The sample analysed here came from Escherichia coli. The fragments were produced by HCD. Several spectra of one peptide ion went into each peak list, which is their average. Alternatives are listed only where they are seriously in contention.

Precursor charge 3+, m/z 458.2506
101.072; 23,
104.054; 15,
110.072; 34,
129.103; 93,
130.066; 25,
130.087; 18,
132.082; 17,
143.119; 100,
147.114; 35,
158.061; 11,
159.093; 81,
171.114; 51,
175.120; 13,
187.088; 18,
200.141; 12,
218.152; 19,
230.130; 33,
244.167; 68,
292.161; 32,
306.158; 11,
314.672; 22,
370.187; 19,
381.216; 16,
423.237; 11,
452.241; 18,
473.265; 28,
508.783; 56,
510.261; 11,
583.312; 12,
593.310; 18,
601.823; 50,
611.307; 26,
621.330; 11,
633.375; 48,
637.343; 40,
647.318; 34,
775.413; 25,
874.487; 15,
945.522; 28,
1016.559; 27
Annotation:
147.11,y1
218.15,y2
381.22,y3
510.26,y4
647.32,y5
775.41,y6
874.49,y7
945.52,y8
473.27,y8^2+
1016.56,y9
508.78,y9^2+
601.82,y10^2+
637.34,y11^2+
171.11,b2
129.10,y1-H2O
130.09,y1-NH3
200.14,y2-H2O
593.31,y10-NH3^2+
143.12,a2
110.07,imm(H)
159.09,imm(W)
Proposed sequence: VAWAAVKHEYAK
ID confidence: 99%
Mods: none
Elemental formula: C65H97N17O16
Bond coverage: 11 of 11
Protein's organism: Escherichia coli
Stretches of unproven order: none